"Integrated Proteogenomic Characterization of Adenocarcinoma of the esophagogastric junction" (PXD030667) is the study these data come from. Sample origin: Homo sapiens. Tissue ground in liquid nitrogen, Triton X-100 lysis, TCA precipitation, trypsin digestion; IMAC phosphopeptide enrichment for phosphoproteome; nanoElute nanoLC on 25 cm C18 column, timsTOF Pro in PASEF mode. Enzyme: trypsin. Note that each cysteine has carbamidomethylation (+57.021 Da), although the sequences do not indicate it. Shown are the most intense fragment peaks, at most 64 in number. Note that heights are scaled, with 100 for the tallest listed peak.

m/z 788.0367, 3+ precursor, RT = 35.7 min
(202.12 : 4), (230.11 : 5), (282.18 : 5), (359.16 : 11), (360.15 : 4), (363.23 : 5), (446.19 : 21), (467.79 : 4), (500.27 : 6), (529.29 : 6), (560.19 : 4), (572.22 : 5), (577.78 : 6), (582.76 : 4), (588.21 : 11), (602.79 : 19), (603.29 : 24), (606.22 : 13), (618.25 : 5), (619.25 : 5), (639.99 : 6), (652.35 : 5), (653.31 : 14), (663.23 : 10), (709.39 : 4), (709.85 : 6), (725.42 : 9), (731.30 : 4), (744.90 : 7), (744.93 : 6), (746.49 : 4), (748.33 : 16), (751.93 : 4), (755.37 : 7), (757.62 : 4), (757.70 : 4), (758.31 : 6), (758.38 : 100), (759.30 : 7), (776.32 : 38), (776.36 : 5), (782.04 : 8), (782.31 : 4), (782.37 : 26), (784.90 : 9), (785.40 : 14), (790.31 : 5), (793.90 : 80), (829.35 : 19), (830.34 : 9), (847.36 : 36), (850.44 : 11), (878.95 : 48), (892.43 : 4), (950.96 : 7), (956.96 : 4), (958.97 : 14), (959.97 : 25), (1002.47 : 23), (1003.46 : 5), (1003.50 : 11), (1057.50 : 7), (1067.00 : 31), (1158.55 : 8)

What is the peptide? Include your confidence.
  TQESCGIAPLTPSQS[Phospho]PKPEVR (prob. 98%)

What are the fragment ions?
y_3 2+ (202.12); b_2 (230.11); b_3 (359.16); b_4 (446.19); y_4 (500.27); b_5-H2O (588.21); y_10 2+ (602.79); y_10 2+ 13C (603.29); b_5 (606.22); y_11 2+ (653.31); b_6 (663.23); y_13-H3PO4 2+ (709.39); y_12 2+ (709.85); y_6 (725.42); y_14-H3PO4 2+ (744.90); a_7 (748.33); precursor-H3PO4 3+ (755.37); b_7-H2O (758.31); y_13 2+ (758.38); b_7-NH3 (759.30); b_7 (776.32); precursor-H2O 3+ (782.04); precursor-NH3 3+ (782.37); y_14-H2O 2+ (784.90); y_14-NH3 2+ (785.40); y_14 2+ (793.90); b_8-H2O (829.35); b_8-NH3 (830.34); b_8 (847.36); y_15 2+ (850.44); y_16 2+ (878.95); y_7 (892.43); y_17 2+ (958.97); y_18 2+ (1002.47); y_8-NH3 (1003.46); b_10 (1057.50); y_19 2+ (1067.00); b_11 (1158.55)

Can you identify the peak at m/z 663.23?
At m/z 663.23: b_6, corresponding to the first 6 residues (TQESCG), charge 1+.